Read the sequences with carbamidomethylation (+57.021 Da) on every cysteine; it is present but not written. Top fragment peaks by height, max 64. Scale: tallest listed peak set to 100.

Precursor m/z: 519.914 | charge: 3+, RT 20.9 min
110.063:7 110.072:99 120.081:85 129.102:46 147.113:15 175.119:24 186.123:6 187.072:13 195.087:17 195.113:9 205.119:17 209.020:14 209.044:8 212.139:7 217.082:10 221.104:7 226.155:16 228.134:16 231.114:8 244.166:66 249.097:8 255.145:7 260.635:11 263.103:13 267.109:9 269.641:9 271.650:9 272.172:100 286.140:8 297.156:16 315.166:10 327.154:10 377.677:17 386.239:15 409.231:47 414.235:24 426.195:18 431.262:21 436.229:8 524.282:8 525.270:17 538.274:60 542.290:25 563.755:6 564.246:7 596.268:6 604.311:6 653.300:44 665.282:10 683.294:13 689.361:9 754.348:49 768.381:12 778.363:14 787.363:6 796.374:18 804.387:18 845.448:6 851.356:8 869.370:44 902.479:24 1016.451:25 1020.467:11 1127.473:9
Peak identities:
y1 +R	175.119
y2 +P	272.172
y3 +H	409.231
y3^2	205.119
y4 +E	538.274
y4^2	269.641
y5 +D	653.300
y5^2	327.154
y6 +T	754.348
y6^2	377.677
y7 +D	869.370
y8 +F	1016.451
b2 +KG	186.123
b3 +E	315.166
b4 +V	414.235
b5 +Q	542.290
b5^2	271.650
b6 +F	689.361
b7 +D	804.387
b9 +TD	1020.467
y2-NH3	255.145
y4-H2O^2	260.635
y7-H2O	851.356
y9-NH3	1127.473
y9-H2O^2	563.755
y9-NH3^2	564.246
b3-H2O	297.156
b5-H2O	524.282
b5-NH3	525.270
b7-NH3	787.363
a4	386.239
internal-GE	187.072
internal-DT	217.082
internal-VQ	228.134
internal-EH-H2O	249.097
internal-FD	263.103
internal-EH	267.109
internal-GEV	286.140
immonium H	110.072
immonium F	120.081
Suggested sequence: KGEVQFDTDEHPR
Estimated confidence: firm, 99%
Intensity explained: 71% | Bond coverage: 11 of 12 | Species: Trichuris suis | Measured neutral mass: 1556.720 Da

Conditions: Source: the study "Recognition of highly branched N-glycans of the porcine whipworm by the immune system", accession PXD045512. Source organism: Trichuris suis. Enzyme: trypsin. The instrument used was Q Exactive.